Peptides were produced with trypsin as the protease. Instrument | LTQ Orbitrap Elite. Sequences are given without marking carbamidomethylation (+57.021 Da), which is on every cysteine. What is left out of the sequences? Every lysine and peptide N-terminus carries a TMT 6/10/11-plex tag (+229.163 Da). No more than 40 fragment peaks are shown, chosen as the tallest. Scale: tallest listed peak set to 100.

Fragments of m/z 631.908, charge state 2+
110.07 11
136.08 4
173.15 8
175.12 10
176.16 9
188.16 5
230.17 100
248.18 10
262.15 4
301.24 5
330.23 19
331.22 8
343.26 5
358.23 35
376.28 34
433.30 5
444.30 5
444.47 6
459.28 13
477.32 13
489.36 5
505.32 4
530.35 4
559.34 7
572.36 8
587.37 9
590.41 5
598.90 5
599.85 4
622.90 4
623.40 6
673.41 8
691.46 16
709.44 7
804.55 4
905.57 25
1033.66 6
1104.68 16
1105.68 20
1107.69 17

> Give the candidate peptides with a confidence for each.
QTITLTK
Confidence: high, 99%
Lower-ranked matches: none

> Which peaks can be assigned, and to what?
cleaved tag	230.17
a1	330.23
b1	358.23
y1	376.28
b2	459.28
y2	477.32
b3	572.36
y3	590.41
precursor-H2O^2	622.90
precursor-H2O^2 M+1	623.40
b4	673.41
y4	691.46

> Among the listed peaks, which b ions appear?
b1, b2, b3 and b4.

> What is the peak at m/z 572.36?
m/z 572.36 is identified as b3, representing the first 3 residues (QTI), charge 1+.

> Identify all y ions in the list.
y1, y2, y3 and y4.

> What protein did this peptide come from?
Protein strawberry notch homolog 1 (Sbno1, Q5BJL5), residues 80 to 86.